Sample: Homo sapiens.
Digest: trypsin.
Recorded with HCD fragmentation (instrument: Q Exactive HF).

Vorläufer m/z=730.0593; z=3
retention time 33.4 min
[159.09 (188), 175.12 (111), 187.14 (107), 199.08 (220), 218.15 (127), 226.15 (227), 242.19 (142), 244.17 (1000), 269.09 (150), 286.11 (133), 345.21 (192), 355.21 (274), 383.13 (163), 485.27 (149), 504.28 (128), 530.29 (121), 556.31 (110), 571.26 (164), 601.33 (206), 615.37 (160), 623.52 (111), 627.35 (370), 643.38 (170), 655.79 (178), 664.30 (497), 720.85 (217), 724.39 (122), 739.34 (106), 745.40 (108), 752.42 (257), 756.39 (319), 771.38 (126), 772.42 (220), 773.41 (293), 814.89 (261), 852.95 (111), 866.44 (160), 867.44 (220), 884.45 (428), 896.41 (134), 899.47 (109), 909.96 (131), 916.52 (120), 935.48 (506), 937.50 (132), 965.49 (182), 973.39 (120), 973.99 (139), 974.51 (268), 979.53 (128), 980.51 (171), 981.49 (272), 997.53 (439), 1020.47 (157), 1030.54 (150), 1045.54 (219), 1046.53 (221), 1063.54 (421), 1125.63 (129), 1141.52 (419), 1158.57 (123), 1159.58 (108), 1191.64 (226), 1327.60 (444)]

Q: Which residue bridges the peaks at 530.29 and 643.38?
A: Peak-to-peak difference 113.09; matches leucine or isoleucine (L/I), residue mass 113.08.

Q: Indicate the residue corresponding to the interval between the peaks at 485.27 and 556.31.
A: Observed 71.04, residue mass 71.04, matched to alanine (A).

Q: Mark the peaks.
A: 244.17 y2; 345.21 y3; 530.29 y5; 643.38 y6; 772.42 y7; 935.48 y8; 1063.54 y9; 1191.64 y10; 909.96 y16^2; 973.99 y17^2; 1030.54 y18^2; 242.19 b2; 485.27 b4; 556.31 b5; 627.35 b6; 756.39 b7; 884.45 b8; 997.53 b9; 1125.63 b10; 226.15 y2-H2O; 1045.54 y9-H2O; 866.44 b8-H2O; 980.51 b9-NH3

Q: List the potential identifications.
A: KLQDAAEQLKQYEINATPK
How sure: 99%

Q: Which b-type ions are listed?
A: b2, b4, b5, b6, b7, b8, b9 and b10.

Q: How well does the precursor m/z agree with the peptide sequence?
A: +1.2 ppm, based on a calculated m/z of 730.0585.

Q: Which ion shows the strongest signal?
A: For m/z 244.17, the assignment is y2: the last 2 residues (PK), charge 1+.

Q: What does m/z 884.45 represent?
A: m/z 884.45 represents b8, namely the first 8 residues (KLQDAAEQ), charge 1+.